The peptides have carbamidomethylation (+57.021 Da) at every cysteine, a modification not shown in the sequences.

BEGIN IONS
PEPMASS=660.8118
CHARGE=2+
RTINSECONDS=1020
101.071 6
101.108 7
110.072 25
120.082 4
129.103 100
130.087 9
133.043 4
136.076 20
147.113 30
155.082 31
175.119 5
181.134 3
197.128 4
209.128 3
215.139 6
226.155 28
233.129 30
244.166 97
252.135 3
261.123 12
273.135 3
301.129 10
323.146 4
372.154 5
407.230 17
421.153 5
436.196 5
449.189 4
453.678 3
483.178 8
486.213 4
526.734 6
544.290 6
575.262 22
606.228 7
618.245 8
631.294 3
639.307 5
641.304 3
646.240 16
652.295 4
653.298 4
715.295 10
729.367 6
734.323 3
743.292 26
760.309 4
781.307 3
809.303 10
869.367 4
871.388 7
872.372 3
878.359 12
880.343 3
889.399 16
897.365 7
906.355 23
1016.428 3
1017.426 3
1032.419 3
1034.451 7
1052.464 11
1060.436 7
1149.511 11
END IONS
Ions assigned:
- 147.113: y1 +K
- 244.166: y2 +P
- 407.230: y3 +Y
- 544.290: y4 +H
- 729.367: y6 +NA
- 889.399: y7 +C
- 1052.464: y8 +Y
- 526.734: y8²⁺
- 1149.511: y9 +P
- 575.262: y9²⁺
- 129.103: y1-H2O
- 130.087: y1-NH3
- 226.155: y2-H2O
- 872.372: y7-NH3
- 252.135: b2-NH3
- 760.309: b6-NH3
- 897.365: b7-NH3
- 449.189: b7-NH3²⁺
- 1060.436: b8-NH3
- 652.295: precursor-NH3²⁺
- 233.129: internal PY-CO
- 261.123: internal PY
- 273.135: internal HY-CO
- 301.129: internal HY
- 323.146: internal NAH
- 421.153: internal PYC
- 483.178: internal CNAH
- 486.213: internal NAHY
- 743.292: internal PYCNAH
- 101.108: K immonium
- 110.072: H immonium
- 133.043: C(cam) immonium
- 136.076: Y immonium
Interpretation: (+43.01)-KPYCNAHYPK
Certainty: 98%
Mods: carbamylation on the N-terminus; Molecular formula: C59H85N17O16S; Protein match: LIM and SH3 domain protein 1 (LASP1, Q14847); Residues: 50-59; Order taken from the database: N5-A6

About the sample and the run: The origin of the sample is Homo sapiens. Sample conditions: material: lung tissue; clinical group: lung squamous cell carcinoma tumor; method: label-free LC-MS/MS, Q Exactive, basic reversed-phase fractionation; fraction: bRPLC fraction 06. Proteolytic enzyme: trypsin. Which fragmentation method? HCD.